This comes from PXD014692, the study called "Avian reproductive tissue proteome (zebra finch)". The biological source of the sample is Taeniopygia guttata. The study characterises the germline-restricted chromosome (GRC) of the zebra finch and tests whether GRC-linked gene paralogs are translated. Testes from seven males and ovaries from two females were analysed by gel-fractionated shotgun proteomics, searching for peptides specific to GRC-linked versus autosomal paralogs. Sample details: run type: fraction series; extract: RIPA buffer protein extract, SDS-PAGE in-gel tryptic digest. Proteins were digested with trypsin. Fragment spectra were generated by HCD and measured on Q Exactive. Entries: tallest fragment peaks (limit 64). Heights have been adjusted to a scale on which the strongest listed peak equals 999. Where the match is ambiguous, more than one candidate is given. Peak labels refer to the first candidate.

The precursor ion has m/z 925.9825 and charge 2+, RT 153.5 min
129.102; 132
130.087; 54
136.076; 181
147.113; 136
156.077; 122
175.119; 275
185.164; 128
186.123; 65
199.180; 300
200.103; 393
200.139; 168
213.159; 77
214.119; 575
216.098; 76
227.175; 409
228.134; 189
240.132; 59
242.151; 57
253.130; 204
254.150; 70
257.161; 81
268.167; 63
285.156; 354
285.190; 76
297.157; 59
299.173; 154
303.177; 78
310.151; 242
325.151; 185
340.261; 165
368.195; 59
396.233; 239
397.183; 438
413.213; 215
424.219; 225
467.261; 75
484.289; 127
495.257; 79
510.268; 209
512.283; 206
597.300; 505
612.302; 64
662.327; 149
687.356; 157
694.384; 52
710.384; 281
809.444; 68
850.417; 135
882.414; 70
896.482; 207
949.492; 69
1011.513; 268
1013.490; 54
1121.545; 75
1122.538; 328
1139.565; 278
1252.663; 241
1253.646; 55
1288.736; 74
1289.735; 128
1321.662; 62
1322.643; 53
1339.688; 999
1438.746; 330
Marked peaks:
- y13, 1339.688
- b3, 214.119
- y6, 597.300
- y4, 397.183
- internal AQ, 200.103
- b4, 285.156
- y14, 1438.746
- y11-NH3, 1122.538
- y7, 710.384
- y11, 1139.565
- y10, 1011.513
- y3, 310.151
- y12, 1252.663
- b5, 413.213
- y5, 510.268
- y9, 896.482
- b6, 512.283
- y2, 253.130
- internal QV, 228.134
- internal QV-CO, 200.139
- internal VAQ, 299.173
- internal VI-CO, 185.164
- a6, 484.289
- y1, 156.077
- a4, 257.161
- b6-NH3, 495.257
- internal VI, 213.159
- y8, 809.444
- a3, 186.123
- y13-H2O, 1321.662
- internal IQ, 242.151
- b8-H2O, 694.384
Shortlist:
  GGVAQVSIQDSVISLSGPH	99%
Elemental formula: C79H131N23O28
Mass error: -1.6 ppm
Matched intensity: 66%
Backbone bonds with an ion: 16 of 18
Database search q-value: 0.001
Measured neutral mass: 1849.950 Da
Cleavage: one end was not made by the enzyme